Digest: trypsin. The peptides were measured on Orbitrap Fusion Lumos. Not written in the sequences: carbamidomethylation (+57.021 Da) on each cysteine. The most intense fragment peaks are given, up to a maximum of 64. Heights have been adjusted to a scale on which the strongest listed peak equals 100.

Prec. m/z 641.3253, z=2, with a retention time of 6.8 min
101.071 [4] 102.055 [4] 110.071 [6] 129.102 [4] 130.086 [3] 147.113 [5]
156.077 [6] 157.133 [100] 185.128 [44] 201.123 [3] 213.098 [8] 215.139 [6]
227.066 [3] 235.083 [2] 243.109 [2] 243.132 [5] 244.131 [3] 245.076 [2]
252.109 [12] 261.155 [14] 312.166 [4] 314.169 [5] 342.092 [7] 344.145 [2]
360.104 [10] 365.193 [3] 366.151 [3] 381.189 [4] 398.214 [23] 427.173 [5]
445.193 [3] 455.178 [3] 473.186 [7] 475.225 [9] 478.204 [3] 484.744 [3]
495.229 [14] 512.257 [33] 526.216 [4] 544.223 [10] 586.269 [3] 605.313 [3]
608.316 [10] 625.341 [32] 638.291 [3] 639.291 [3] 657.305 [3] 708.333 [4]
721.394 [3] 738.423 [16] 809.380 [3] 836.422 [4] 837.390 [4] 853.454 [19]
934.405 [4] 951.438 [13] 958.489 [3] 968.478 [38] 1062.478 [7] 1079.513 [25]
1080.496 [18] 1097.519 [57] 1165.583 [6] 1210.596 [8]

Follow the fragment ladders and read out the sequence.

Neutral precursor mass: 1280.636 Da, from m/z 641.3253 at charge 2+.

y series, C-terminal end first, starting from the mass of water plus a proton (19.018):
y1 147.113: +128.095 = K
y2 261.155: +114.042 = N
y3 398.214: +137.059 = H
y4 512.257: +114.043 = N
y5 625.341: +113.084 = L/I
y6 738.423: +113.082 = L/I
y7 853.454: +115.031 = D
y8 968.478: +115.024 = D
y9 1097.519: +129.041 = E
y10 1210.596: +113.077 = L/I
Whole peptide (MH+) minus the last y ion: 71.05 = A

Starting from a proton (1.007), the b series reads from the N-terminus:
b2 185.128: +184.121 = possibly A + L/I (order not shown)
b3 314.169: +129.041 = E
b5 544.223: +230.054 = perhaps D + D
b6 657.305: +113.082 = L/I

The matching sequence is ALEDDIINHNK, which has a calculated mass of 1280.636 Da. Note that the steps do not separate L from I.

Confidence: 0.99
Ion assignments:
- 102.055: immonium E
- 110.071: immonium H
- 129.102: y1-H2O
- 130.086: y1-NH3
- 147.113: y1
- 157.133: a2
- 185.128: b2
- 215.139: int LE-CO
- 227.066: int ED-H2O
- 243.132: int LE
- 244.131: y2-NH3
- 245.076: int ED
- 252.109: int NH
- 261.155: y2
- 314.169: b3
- 342.092: int EDD-H2O
- 344.145: int DDI
- 360.104: int EDD
- 365.193: int INH
- 366.151: int NHN
- 381.189: y3-NH3
- 398.214: y3
- 473.186: int LEDD
- 484.744: y8²⁺
- 495.229: y4-NH3
- 512.257: y4
- 526.216: b5-H2O
- 544.223: b5
- 608.316: y5-NH3
- 625.341: y5
- 639.291: b6-H2O
- 657.305: b6
- 721.394: y6-NH3
- 738.423: y6
- 836.422: y7-NH3
- 853.454: y7
- 951.438: y8-NH3
- 968.478: y8
- 1079.513: y9-H2O
- 1080.496: y9-NH3
- 1097.519: y9
- 1210.596: y10